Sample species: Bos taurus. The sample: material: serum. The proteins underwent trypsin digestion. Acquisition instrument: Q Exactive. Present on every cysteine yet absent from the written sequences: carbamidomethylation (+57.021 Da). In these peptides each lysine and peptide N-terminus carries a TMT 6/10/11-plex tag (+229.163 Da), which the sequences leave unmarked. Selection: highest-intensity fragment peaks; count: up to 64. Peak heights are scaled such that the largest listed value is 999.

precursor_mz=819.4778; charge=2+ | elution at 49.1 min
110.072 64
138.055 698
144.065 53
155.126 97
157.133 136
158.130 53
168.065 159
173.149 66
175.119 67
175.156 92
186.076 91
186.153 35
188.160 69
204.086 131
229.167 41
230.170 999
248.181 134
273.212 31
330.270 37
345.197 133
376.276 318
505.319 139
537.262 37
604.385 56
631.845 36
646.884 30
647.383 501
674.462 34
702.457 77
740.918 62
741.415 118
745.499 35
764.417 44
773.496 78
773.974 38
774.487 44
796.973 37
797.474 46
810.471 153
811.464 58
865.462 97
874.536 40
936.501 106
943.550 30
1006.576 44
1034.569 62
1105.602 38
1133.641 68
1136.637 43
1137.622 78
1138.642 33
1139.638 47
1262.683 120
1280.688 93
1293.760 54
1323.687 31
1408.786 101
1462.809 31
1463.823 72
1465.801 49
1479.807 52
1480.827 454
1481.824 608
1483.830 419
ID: DKATCVEK, confident, 99%
Mods: only the fixed ones; Chemical formula: C62[13C]12H127N14[15N]3O21S; Calculated mass: 1636.9427 Da; Precursor mass error: -1.0 ppm; Bond coverage: 7 of 7; From protein: Serotransferrin (TF, Q29443); Organism: Bos taurus; Measured neutral mass: 1636.941 Da; Order not shown by the fragments: none
Assigned peaks:
| m/z | ion |
|---|---|
| 230.170 | cleaved tag |
| 345.197 | b1 |
| 376.276 | y1 |
| 505.319 | y2 |
| 604.385 | y3 |
| 631.845 | b7^2 |
| 647.383 | y7^2 |
| 674.462 | a2 |
| 702.457 | b2 |
| 745.499 | a3 |
| 764.417 | y4 |
| 773.496 | b3 |
| 810.471 | p-H2O^2 |
| 865.462 | y5 |
| 874.536 | b4 |
| 936.501 | y6 |
| 1006.576 | a5 |
| 1034.569 | b5 |
| 1133.641 | b6 |
| 1262.683 | b7 |
| 1293.760 | y7 |